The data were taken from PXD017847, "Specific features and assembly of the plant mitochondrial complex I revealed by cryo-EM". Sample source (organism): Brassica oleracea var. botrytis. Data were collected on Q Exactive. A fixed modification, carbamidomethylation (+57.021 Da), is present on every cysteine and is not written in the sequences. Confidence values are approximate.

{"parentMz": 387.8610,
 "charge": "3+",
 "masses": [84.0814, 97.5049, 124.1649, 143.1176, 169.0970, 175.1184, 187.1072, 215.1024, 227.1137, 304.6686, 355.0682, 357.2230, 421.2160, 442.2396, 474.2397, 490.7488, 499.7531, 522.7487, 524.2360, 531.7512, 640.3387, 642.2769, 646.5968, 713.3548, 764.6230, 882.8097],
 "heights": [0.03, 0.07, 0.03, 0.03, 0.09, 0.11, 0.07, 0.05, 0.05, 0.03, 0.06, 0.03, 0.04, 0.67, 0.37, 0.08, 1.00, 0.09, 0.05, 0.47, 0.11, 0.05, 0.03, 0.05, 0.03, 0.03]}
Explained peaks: -
Call: unassigned